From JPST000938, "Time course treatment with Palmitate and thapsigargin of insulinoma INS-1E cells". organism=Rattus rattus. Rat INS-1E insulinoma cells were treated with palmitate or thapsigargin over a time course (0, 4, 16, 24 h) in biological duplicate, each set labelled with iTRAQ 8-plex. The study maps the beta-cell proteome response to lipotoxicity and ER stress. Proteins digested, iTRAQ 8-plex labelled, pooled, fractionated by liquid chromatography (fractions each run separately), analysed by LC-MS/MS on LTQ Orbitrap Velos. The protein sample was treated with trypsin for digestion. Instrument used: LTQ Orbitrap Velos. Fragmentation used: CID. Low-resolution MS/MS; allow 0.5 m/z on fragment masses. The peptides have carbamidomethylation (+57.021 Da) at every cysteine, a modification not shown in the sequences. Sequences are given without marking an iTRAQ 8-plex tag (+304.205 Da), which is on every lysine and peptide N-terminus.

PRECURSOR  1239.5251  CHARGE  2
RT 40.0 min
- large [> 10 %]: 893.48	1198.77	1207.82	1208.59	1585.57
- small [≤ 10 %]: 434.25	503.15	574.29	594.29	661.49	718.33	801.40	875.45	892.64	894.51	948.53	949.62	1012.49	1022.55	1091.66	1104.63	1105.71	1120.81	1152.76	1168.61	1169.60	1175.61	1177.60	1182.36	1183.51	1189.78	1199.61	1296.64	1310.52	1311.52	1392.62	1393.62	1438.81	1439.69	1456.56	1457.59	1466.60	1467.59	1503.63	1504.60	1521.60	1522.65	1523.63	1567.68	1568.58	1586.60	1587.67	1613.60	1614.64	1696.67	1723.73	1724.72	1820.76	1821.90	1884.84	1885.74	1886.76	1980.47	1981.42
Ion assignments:
y4: 574.29
y6: 718.33
y8: 1012.49
y10: 1168.61
y12: 1296.64
y13: 1456.56
y14: 1585.57
y17: 1884.84
b1: 434.25
b2: 594.29
b5: 893.48
b6: 1022.55
b7: 1182.36
b9: 1310.52
b11: 1466.60
b12: 1613.60
y13-NH3: 1439.69
y14-H2O: 1567.68
y14-NH3: 1568.58
b5-H2O: 875.45
b9 iso1: 1311.52
y13 iso1: 1457.59
b11 iso1: 1467.59
y14 iso1: 1586.60
y17 iso1: 1885.74
Shortlist:
- ECPSDECGAGVFM[Oxidation]GSHFDR (99%)
Modified residues: oxidation on M13 | Formula: C95[13C]7H152N29[15N]O36S3 | Error: +0.1 ppm | Bonds covered: 10 of 18 | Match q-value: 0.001 | Residues whose order the peaks leave open: P3-D5, G8-A9, G10-V11, G14-S15, H16-R19